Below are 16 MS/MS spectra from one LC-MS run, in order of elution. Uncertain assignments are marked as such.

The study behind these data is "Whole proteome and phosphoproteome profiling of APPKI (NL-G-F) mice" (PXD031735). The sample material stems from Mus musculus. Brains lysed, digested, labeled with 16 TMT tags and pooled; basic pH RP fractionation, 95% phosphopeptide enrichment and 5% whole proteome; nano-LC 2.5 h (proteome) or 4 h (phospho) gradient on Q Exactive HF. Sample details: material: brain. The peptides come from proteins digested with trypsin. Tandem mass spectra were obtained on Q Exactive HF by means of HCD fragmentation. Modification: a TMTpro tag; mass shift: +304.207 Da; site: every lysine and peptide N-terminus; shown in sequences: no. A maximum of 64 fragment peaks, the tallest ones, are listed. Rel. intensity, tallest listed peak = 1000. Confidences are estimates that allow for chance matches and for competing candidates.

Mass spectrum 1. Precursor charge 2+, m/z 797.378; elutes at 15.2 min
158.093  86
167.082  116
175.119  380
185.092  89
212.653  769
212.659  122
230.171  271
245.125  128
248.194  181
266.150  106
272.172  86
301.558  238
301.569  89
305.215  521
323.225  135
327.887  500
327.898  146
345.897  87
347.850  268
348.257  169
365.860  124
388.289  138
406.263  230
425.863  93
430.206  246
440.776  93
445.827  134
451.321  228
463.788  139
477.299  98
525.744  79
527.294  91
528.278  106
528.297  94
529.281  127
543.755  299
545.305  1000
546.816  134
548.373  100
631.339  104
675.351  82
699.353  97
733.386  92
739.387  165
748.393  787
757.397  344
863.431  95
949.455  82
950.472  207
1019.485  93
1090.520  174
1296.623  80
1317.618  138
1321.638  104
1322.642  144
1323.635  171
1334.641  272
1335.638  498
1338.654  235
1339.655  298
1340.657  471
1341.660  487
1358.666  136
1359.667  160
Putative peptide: TAS[Phospho]SSTEPSVSR isolated at M+1 - 70%
Matched peaks: y1+ (175.119) | y5+ (545.305) | y9+ (949.455) | b1+ (406.263) | b2+ (477.299) | y1-NH3+ (158.093) | y2-NH3+ (245.125) | y5-H2O+ (527.294) | y5-NH3+ (528.278) | b7-H3PO4+ (950.472) | intact tag (305.215) | y5-H2O+ M+1 (528.297) | y5-NH3+ M+1 (529.281)

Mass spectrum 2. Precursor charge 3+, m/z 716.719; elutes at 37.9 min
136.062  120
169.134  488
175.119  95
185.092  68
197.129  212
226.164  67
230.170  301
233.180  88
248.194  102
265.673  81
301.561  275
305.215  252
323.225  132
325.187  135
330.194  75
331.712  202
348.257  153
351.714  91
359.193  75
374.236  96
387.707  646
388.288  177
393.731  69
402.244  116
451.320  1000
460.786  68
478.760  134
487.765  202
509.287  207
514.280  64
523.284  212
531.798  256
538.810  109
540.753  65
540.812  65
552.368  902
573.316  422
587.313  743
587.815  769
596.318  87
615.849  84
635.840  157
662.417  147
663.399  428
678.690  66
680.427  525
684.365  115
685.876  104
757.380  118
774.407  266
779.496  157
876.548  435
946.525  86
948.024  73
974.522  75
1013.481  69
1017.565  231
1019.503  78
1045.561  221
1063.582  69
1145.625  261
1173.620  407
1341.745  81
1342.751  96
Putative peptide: S[Phospho]REDLSAQPVQTK isolated at M+1 - 55%
Matched peaks: y1+ (451.320) | y1++ (226.164) | y2+ (552.368) | y3+ (680.427) | y4+ (779.496) | y5+ (876.548) | y3-H2O+ (662.417) | y3-NH3+ (663.399) | y3-H2O++ (331.712) | b2-H3PO4++ (265.673) | b3-H3PO4++ (330.194) | b4-H3PO4+ (774.407) | b4-H3PO4++ (387.707) | b6-H3PO4+ (974.522) | b6-H3PO4++ (487.765) | b7-H3PO4+ (1045.561) | b7-H3PO4++ (523.284) | b8-H3PO4+ (1173.620) | b8-H3PO4++ (587.313) | b9-H3PO4++ (635.840) | int PV-CO (169.134) | int PV (197.129) | int QPV (325.187) | intact tag (305.215) | b8-H3PO4++ M+1 (587.815)

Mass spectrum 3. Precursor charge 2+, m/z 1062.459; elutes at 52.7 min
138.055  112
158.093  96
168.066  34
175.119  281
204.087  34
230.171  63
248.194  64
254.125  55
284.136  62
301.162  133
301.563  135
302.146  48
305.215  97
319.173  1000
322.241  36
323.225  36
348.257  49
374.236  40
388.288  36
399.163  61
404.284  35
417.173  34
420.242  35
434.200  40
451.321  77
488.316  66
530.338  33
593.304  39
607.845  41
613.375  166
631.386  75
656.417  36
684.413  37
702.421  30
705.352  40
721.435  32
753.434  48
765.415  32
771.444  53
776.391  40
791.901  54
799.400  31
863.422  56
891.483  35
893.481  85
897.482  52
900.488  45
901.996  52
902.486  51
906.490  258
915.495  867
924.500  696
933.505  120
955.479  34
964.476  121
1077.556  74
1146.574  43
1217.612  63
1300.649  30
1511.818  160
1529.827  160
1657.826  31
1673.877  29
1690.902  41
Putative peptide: S[Phospho]RT[Phospho]AS[Phospho]LTSAASIDGSR - 98%
Monoisotopic mass: 2122.9023 Da
Backbone bonds with an ion: 8 of 15
Protein: Protein NDRG2 (Ndrg2, Q9QYG0)
Residues: 328-343
Matched peaks: y1+ (175.119) | y3+ (319.173) | y4+ (434.200) | y7+ (705.352) | y8+ (776.391) | y9+ (863.422) | y10+ (964.476) | y11+ (1077.556) | y1-NH3+ (158.093) | y3-H2O+ (301.162) | y3-NH3+ (302.146) | y4-NH3+ (417.173) | y12-H3PO4+ (1146.574) | y13-H3PO4+ (1217.612) | b2-H3PO4+ (530.338) | intact tag (305.215)

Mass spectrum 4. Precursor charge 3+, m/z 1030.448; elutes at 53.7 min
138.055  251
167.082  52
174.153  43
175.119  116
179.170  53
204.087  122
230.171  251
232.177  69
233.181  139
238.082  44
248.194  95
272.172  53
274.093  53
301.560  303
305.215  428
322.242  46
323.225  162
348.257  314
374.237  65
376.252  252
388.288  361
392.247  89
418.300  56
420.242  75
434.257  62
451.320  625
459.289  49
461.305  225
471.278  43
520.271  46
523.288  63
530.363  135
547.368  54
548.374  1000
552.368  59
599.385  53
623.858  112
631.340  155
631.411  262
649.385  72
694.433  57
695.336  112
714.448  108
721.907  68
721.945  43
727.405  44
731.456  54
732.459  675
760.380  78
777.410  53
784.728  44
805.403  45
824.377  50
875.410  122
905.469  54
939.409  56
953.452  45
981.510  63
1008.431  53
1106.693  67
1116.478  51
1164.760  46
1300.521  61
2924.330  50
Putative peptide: AM[Oxidation]GDEDS[Phospho]GDSDT[Phospho]S[Phospho]PKPSPK - 40%; else AM[Oxidation]GDEDS[Phospho]GDS[Phospho]DTS[Phospho]PKPSPK - 25%; else AM[Oxidation]GDEDSGDS[Phospho]DT[Phospho]S[Phospho]PKPSPK - 15%; else AM[Oxidation]GDEDS[Phospho]GDS[Phospho]DT[Phospho]SPKPSPK - 10%
Localization is not certain.
Protein: Disks large-associated protein 1 (Dlgap1, Q9D415)
Residues: 356-374
Matched peaks under the best match: y1+ (451.320) | y2+ (548.374) | y4+ (732.459) | y5+ (1164.760) | y6++ (631.411) | b1+ (376.252) | b2+ (523.288) | b4+ (695.336) | b5+ (824.377) | b6+ (939.409) | y2-H2O+ (530.363) | y4-H2O+ (714.448) | b2-CH4SO+ (459.289) | b4-CH4SO+ (631.340) | b5-CH4SO+ (760.380) | b6-CH4SO+ (875.410) | b7-H3PO4+ (1008.431) | a1+ (348.257) | intact tag (305.215)

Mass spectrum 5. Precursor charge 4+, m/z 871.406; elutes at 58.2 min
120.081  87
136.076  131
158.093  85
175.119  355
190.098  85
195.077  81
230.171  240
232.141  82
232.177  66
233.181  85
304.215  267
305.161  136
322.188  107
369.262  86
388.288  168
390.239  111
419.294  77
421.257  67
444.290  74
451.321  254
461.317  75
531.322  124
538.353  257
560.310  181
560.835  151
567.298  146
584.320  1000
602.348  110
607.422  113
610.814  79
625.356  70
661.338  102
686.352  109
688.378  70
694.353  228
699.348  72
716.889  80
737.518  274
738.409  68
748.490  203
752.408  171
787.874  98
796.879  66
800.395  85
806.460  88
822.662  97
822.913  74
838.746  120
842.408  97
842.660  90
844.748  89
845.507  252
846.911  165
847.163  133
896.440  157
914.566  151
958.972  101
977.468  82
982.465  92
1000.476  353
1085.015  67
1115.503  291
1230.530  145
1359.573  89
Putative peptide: RSPQGSSESTS[Phospho]SDKEDDEATDYVFR isolated at M+1 - 50%; else RSPQGSSESTSS[Phospho]DKEDDEATDYVFR isolated at M+1 - 45%; else RSPQGSSEST[Phospho]SSDKEDDEATDYVFR isolated at M+1 - 5%
Localization is not certain.
Protein: Small G protein signaling modulator 1 (Sgsm1, Q8BPQ7)
Residues: 396-420
Matched peaks under the best match: y1+ (175.119) | y2+ (322.188) | y3+ (421.257) | y4+ (584.320) | y5+ (699.348) | y6+ (800.395) | y8+ (1000.476) | y9+ (1115.503) | y10+ (1230.530) | y11+ (1359.573) | y12++ (896.440) | b1+ (461.317) | b8++ (567.298) | b9++ (610.814) | b10++ (661.338) | y1-NH3+ (158.093) | y2-NH3+ (305.161) | y8-H2O+ (982.465) | b2-NH3+ (531.322) | b13-H3PO4++ (796.879) | imm. F (120.081) | imm. Y (136.076)

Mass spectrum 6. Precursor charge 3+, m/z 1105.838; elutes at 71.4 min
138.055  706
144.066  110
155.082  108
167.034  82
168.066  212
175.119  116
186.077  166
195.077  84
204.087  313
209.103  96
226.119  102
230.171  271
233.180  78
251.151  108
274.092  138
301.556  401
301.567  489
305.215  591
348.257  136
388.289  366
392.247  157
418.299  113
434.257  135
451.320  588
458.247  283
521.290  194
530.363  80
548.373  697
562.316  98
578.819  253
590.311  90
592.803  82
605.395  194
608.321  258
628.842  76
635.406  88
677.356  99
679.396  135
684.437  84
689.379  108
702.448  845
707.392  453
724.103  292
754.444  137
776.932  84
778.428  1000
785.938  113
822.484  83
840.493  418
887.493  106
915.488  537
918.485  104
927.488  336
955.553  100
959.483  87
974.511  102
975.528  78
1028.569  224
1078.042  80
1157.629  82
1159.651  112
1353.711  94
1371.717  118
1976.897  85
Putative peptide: SESVAHLQSQPS[Phospho]LNS[Phospho]IHS[Phospho]S[Phospho]PGPK - 30%; else SESVAHLQS[Phospho]QPSLNS[Phospho]IHS[Phospho]S[Phospho]PGPK - 25%; else SESVAHLQS[Phospho]QPS[Phospho]LNSIHS[Phospho]S[Phospho]PGPK - 25%; else SESVAHLQS[Phospho]QPS[Phospho]LNS[Phospho]IHSS[Phospho]PGPK - 10%
Localization is not certain.
Protein: Kalirin (Kalrn, A2CG49)
Residues: 1711-1733
Matched peaks under the best match: y1+ (451.320) | y2+ (548.373) | y3+ (605.395) | y4+ (702.448) | b1+ (392.247) | b2+ (521.290) | b3+ (608.321) | b4+ (707.392) | b5+ (778.428) | b6+ (915.488) | b6++ (458.247) | b7+ (1028.569) | b8++ (578.819) | b10+ (1371.717) | y2-H2O+ (530.363) | y4-H2O+ (684.437) | b3-H2O+ (590.311) | b4-H2O+ (689.379) | b10-H2O+ (1353.711) | b10-H2O++ (677.356) | a4+ (679.396) | a6+ (887.493) | int PG (155.082) | int AH (209.103) | int QP (226.119) | int HL (251.151) | intact tag (305.215)

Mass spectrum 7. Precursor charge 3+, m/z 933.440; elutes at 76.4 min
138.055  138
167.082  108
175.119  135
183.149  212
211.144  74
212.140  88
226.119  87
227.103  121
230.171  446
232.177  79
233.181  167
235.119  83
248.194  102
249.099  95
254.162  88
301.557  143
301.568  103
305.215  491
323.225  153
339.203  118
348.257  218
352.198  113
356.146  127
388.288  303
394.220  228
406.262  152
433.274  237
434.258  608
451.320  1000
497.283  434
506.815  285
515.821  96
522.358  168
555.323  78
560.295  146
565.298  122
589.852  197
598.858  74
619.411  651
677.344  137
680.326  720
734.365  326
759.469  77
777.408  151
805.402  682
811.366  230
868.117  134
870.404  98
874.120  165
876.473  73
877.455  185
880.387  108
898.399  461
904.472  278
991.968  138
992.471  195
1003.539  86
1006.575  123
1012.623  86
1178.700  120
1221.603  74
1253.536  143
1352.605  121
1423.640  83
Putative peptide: EMDMSPEEVAPS[Phospho]PRAS[Phospho]PAK isolated at M+1 - 99%
Monoisotopic mass: 2796.2762 Da
Backbone bonds with an ion: 11 of 18
Protein: E3 ubiquitin-protein ligase TRIM32 (Trim32, Q8CH72)
Residues: 326-344
Matched peaks: y1+ (451.320) | y2+ (522.358) | y3+ (619.411) | b1+ (434.258) | b2+ (565.298) | b3+ (680.326) | b4+ (811.366) | b5+ (898.399) | b8+ (1253.536) | b9+ (1352.605) | b10+ (1423.640) | y5-H3PO4+ (759.469) | y7-H3PO4+ (1012.623) | y7-H3PO4++ (506.815) | b5-H2O+ (880.387) | a1+ (406.262) | a5+ (870.404) | int PEE (356.146) | intact tag (305.215)

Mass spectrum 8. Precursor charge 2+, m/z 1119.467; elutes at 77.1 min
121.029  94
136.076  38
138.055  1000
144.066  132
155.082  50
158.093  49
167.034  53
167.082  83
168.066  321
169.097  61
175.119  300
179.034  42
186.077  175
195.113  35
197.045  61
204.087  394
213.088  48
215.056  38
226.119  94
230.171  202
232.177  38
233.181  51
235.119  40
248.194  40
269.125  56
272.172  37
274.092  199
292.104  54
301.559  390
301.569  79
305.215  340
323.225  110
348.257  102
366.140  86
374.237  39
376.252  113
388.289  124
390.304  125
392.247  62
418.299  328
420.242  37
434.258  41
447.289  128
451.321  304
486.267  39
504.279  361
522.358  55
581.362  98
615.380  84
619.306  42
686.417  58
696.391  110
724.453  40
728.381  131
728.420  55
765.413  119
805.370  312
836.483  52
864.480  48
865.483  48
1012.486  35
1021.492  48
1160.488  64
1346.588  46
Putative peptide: LYDS[Phospho]VSS[Phospho]TDGEDSLER isolated at M+1 - 40%; else LYDS[Phospho]VS[Phospho]STDGEDSLER isolated at M+1 - 30%; else LYDS[Phospho]VSST[Phospho]DGEDSLER isolated at M+1 - 20%
Localization is not certain.
Protein: Neurabin-1 (Ppp1r9a, H3BJD6)
Residues: 904-919
Matched peaks under the best match: y1+ (175.119) | y4+ (504.279) | y5+ (619.306) | y7+ (805.370) | b1+ (418.299) | b2+ (581.362) | b3+ (696.391) | y1-NH3+ (158.093) | y4-H2O+ (486.267) | b4-H3PO4+ (765.413) | b5-H3PO4+ (864.480) | a1+ (390.304) | imm. Y (136.076) | intact tag (305.215) | b5-H3PO4+ M+1 (865.483)

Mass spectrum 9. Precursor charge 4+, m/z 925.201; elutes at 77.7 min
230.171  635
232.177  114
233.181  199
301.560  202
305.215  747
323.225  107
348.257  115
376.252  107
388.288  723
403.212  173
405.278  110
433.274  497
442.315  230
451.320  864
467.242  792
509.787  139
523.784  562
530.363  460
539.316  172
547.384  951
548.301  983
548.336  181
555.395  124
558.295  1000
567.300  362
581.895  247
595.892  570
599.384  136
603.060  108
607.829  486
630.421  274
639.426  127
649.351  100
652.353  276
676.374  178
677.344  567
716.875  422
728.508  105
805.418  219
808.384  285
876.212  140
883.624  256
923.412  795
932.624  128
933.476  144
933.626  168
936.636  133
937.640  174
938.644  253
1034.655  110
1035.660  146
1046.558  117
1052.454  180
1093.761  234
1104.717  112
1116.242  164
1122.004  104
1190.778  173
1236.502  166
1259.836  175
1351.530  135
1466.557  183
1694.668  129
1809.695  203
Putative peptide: QDEMDES[Phospho]DDDLDDKPS[Phospho]PIKK isolated at M+1 - 99%
Monoisotopic mass: 3695.7673 Da
Backbone bonds with an ion: 9 of 19
Protein: Arf-GAP with SH3 domain, ANK repeat and PH domain-containing protein 1 (Asap1, Q9QWY8)
Residues: 726-745
Matched peaks: y1+ (451.320) | y2+ (883.624) | y2++ (442.315) | y4+ (1093.761) | y4++ (547.384) | b1+ (433.274) | b2+ (548.301) | b3+ (677.344) | b4+ (808.384) | b5+ (923.412) | b6+ (1052.454) | y5-H3PO4++ (581.895) | y6-H3PO4+ (1259.836) | y6-H3PO4++ (630.421) | b8-H3PO4+ (1236.502) | b9-H3PO4+ (1351.530) | b10-H3PO4+ (1466.557) | b12-H3PO4+ (1694.668) | b13-H3PO4+ (1809.695) | a1+ (405.278) | a3+ (649.351) | intact tag (305.215)

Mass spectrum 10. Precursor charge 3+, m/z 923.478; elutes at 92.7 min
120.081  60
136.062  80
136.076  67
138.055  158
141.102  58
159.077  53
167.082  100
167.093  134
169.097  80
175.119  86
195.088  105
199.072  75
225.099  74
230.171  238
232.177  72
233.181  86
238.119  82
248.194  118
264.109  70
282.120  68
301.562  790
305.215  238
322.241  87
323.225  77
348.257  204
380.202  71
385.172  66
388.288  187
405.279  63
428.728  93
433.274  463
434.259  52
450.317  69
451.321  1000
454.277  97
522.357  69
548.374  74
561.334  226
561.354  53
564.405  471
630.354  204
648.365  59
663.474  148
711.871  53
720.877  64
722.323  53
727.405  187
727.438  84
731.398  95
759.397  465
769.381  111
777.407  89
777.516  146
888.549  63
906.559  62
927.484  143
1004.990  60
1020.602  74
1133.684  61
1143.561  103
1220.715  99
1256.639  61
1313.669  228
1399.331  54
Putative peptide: QQS[Phospho]EPASELGHSLNENVLK - 90%; else QQSEPAS[Phospho]ELGHSLNENVLK - 10%
Localization is not certain.
Monoisotopic mass: 2767.4039 Da
Backbone bonds with an ion: 10 of 18
Protein: ADP-ribosylation factor GTPase-activating protein 1 (Arfgap1, V9GXM1)
Residues: 245-263
Matched peaks under the best match: y1+ (451.321) | y2+ (564.405) | y3+ (663.474) | y4+ (777.516) | y5+ (906.559) | y6+ (1020.602) | y7+ (1133.684) | y8+ (1220.715) | b1+ (433.274) | b2+ (561.334) | y5-H2O+ (888.549) | b3-H3PO4+ (630.354) | b4-H3PO4+ (759.397) | b6-H3PO4+ (927.484) | b8-H3PO4+ (1143.561) | b9-H3PO4+ (1256.639) | b10-H3PO4+ (1313.669) | b12-H3PO4++ (769.381) | a1+ (405.279) | int PA-CO (141.102) | int AS (159.077) | int GH-CO (167.093) | int PA (169.097) | int GH (195.088) | int HS (225.099) | int GHS-H2O (264.109) | int GHS (282.120) | int EPAS (385.172) | intact tag (305.215)

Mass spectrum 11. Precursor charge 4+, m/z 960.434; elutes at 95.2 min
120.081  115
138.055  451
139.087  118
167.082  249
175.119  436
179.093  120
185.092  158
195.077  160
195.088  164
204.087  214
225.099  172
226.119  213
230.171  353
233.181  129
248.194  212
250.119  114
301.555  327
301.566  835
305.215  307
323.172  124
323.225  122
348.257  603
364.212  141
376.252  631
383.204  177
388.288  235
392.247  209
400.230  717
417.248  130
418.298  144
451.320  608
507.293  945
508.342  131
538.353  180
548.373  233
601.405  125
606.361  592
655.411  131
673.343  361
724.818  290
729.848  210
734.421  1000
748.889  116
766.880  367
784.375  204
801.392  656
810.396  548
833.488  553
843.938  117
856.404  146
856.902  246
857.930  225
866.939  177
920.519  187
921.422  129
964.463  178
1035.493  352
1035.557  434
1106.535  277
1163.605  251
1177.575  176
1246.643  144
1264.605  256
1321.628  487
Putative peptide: AMVQVSDQTMHSIPTS[Phospho]PSHGSAAAYQGFS[Phospho]PQR isolated at M+1 - 65%; else AMVQVSDQTMHSIPTSPS[Phospho]HGSAAAYQGFS[Phospho]PQR isolated at M+1 - 25%; else AMVQVSDQTMHSIPT[Phospho]SPSHGSAAAYQGFS[Phospho]PQR isolated at M+1 - 10%
Localization is not certain.
Protein: Pleckstrin homology domain containing, family A member 5 (Plekha5, E9Q6H8)
Residues: 535-566
Matched peaks under the best match: y1+ (175.119) | y3+ (400.230) | b1+ (376.252) | b2+ (507.293) | b3+ (606.361) | b4+ (734.421) | b5+ (833.488) | b6+ (920.519) | b7+ (1035.557) | b8+ (1163.605) | b11++ (766.880) | b12++ (810.396) | b13++ (866.939) | y3-NH3+ (383.204) | y6-H3PO4+ (673.343) | y8-H3PO4+ (964.463) | y9-H3PO4+ (1035.493) | y10-H3PO4+ (1106.535) | y11-H3PO4+ (1177.575) | y12-H3PO4+ (1264.605) | y13-H3PO4+ (1321.628) | y14-H3PO4++ (729.848) | b9-H2O+ (1246.643) | b13-H2O++ (857.930) | a1+ (348.257) | int PS-H2O (167.082) | int PS (185.092) | int HG (195.088) | int HS (225.099) | int PQ (226.119) | imm. F (120.081) | intact tag (305.215)

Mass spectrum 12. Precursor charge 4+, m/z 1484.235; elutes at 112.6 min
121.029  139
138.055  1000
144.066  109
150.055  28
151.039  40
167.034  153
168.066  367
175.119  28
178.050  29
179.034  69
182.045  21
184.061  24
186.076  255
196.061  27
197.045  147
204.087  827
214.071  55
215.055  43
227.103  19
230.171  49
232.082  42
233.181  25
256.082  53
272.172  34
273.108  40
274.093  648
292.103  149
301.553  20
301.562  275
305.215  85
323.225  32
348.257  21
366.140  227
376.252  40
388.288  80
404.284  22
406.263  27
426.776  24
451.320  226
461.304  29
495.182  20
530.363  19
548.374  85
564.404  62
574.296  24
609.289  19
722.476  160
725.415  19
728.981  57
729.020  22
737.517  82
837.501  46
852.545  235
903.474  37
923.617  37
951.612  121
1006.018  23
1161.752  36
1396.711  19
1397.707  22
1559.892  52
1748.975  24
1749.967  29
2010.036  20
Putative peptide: KDVPLGPEDPKEEDGS[Phospho]FDY[Phospho]SDEDN[Deamidated]KPLQGSQTSLDGTIK isolated at M+1 - 20%; else KDVPLGPEDPKEEDGS[Phospho]FDYS[Phospho]DEDNKPLQGSQTSLDGTIK isolated at M+2 - 15%; else KDVPLGPEDPKEEDGSFDY[Phospho]S[Phospho]DEDNKPLQGSQTSLDGTIK isolated at M+2 - 10%; else KDVPLGPEDPKEEDGS[Phospho]FDY[Phospho]SDEDNKPLQGSQTSLDGTIK isolated at M+2 - 10%
Matched peaks under the best match: y1+ (451.320) | y2+ (564.404) | y4+ (722.476) | y5+ (837.501) | y14+ (1748.975) | b1+ (737.517) | b2+ (852.545) | b2++ (426.776) | b3+ (951.612) | b5+ (1161.752) | b9+ (1559.892) | a3+ (923.617) | intact tag (305.215) | y14+ M+1 (1749.967)

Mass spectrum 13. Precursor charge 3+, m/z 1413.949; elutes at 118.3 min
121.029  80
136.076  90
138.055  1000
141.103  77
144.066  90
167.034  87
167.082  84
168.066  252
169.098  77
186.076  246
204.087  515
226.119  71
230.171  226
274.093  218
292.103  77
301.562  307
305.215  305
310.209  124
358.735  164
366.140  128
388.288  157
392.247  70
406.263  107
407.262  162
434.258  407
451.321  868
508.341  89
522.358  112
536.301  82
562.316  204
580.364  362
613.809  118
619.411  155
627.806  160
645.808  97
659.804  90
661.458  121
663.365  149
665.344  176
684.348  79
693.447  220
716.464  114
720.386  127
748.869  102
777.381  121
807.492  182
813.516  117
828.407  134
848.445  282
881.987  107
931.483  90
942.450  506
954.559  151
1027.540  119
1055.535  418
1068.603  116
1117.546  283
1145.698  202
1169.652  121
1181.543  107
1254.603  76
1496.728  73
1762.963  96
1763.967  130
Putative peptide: EQTGQM[Oxidation]ADHLEGLS[Phospho]S[Phospho]DDEETSTDITNFNLEK isolated at M+1 - 15%; else EQTGQM[Oxidation]ADHLEGLSS[Phospho]DDEETS[Phospho]TDITNFNLEK isolated at M+1 - 10%; else EQTGQM[Oxidation]ADHLEGLS[Phospho]SDDEETS[Phospho]TDITNFNLEK isolated at M+1 - 10%; else EQTGQM[Oxidation]ADHLEGLSSDDEETS[Phospho]T[Phospho]DITNFNLEK isolated at M+1 - 10%
Localization is not certain.
Matched peaks under the best match: y1+ (451.321) | y2+ (580.364) | y3+ (693.447) | y4+ (807.492) | y5+ (954.559) | y6+ (1068.603) | y7+ (1169.652) | b1+ (434.258) | b2+ (562.316) | b3+ (663.365) | b4+ (720.386) | b5+ (848.445) | b8+ (1181.543) | b9++ (659.804) | b6-CH4SO+ (931.483) | b8-CH4SO+ (1117.546) | b9-CH4SO+ (1254.603) | b11-CH4SO+ (1496.728) | a1+ (406.263) | intact tag (305.215)

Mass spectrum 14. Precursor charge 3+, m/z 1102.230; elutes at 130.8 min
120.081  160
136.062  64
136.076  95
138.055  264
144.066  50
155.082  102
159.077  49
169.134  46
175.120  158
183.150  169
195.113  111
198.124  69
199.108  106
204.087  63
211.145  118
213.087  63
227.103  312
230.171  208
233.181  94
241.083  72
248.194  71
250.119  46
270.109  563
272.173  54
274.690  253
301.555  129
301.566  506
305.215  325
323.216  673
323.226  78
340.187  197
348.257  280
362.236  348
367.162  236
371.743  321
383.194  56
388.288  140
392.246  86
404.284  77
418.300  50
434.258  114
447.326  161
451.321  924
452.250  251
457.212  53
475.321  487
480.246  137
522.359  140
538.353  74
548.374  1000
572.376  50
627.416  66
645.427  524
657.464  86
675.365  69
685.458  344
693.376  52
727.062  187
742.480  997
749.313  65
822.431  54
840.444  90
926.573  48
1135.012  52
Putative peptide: GIPLPT[Phospho]GDTS[Phospho]PEPELLPGDPLPPPK isolated at M+2 - 45%; else GIPLPTGDT[Phospho]S[Phospho]PEPELLPGDPLPPPK isolated at M+2 - 30%; else GIPLPT[Phospho]GDT[Phospho]SPEPELLPGDPLPPPK isolated at M+2 - 10%
Localization is not certain.
Protein: Eukaryotic translation initiation factor 3 subunit G (Eif3g, Q9Z1D1)
Residues: 33-57
Matched peaks under the best match: y1+ (451.321) | y2+ (548.374) | y2++ (274.690) | y3+ (645.427) | y3++ (323.216) | y4+ (742.480) | y4++ (371.743) | b1+ (362.236) | b2+ (475.321) | b3+ (572.376) | b4+ (685.458) | y3-H2O+ (627.416) | a2+ (447.326) | a4+ (657.464) | int PG (155.082) | int IP-CO (183.150) | int PP (195.113) | int PE-CO (199.108) | int IP (211.145) | int DP (213.087) | int PE (227.103) | int PGD (270.109) | int PEL (340.187) | int PGDP (367.162) | int LPGD (383.194) | int PGDPL (480.246) | intact tag (305.215)

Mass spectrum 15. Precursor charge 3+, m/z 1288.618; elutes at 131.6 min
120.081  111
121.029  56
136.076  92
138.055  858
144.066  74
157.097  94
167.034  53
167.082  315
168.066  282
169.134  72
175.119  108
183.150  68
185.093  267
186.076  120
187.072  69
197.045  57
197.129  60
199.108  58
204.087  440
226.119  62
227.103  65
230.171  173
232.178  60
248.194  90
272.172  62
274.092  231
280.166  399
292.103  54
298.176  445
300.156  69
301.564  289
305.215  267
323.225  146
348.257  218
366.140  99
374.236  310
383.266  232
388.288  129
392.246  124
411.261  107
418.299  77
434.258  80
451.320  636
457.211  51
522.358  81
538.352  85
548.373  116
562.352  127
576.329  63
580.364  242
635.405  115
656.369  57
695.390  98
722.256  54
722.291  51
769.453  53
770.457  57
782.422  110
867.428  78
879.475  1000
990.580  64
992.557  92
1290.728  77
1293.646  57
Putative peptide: S[Phospho]PQGLS[Phospho]DTGYSSDGISGSLGEIPSLIPSDEK isolated at M+2 - 25%; else S[Phospho]PQGLSDTGY[Phospho]SSDGISGSLGEIPSLIPSDEK isolated at M+2 - 10%; else S[Phospho]PQGLSDT[Phospho]GYSSDGISGSLGEIPSLIPSDEK isolated at M+2 - 10%; else S[Phospho]PQGLSDTGYS[Phospho]SDGISGSLGEIPSLIPSDEK isolated at M+2 - 10%
Localization is not certain.
Matched peaks under the best match: y1+ (451.320) | y2+ (580.364) | y3+ (695.390) | y4+ (782.422) | y5+ (879.475) | y6+ (992.557) | b5+ (867.428) | y2-H2O+ (562.352) | b4-H3PO4+ (656.369) | b5-H3PO4+ (769.453) | int IPS-H2O (280.166) | int IPS (298.176) | int LGE (300.156) | int IPSL (411.261) | imm. Y (136.076) | intact tag (305.215) | b5-H3PO4+ M+1 (770.457)

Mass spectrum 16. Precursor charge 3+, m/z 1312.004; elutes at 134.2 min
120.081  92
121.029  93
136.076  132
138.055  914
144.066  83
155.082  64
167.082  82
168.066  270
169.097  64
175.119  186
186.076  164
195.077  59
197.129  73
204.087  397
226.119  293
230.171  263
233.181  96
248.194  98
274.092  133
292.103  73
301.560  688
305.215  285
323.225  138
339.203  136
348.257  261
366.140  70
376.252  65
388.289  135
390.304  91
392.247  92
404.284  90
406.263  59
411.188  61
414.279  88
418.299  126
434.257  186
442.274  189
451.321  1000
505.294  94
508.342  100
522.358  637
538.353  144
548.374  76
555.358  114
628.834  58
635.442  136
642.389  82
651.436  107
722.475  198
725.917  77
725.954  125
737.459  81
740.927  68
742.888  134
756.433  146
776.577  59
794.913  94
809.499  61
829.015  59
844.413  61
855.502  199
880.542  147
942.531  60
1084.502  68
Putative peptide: HLSNVSS[Phospho]TGSIDMVDSPQLATLADEVSASLAK isolated at M+2 - 35%; else HLSNVSSTGS[Phospho]IDMVDSPQLATLADEVSASLAK isolated at M+2 - 25%; else HLSNVSST[Phospho]GSIDMVDSPQLATLADEVSASLAK isolated at M+2 - 25%
Localization is not certain.
Protein: Microtubule-associated protein tau (Mapt, P10637)
Residues: 699-730
Matched peaks under the best match: y1+ (451.321) | y2+ (522.358) | y3+ (635.442) | y4+ (722.475) | y6+ (880.542) | b1+ (442.274) | b2+ (555.358) | b3+ (642.389) | b4+ (756.433) | b5+ (855.502) | b6+ (942.531) | b10-H3PO4++ (628.834) | b12-H3PO4++ (742.888) | a1+ (414.279) | int PQL (339.203) | intact tag (305.215)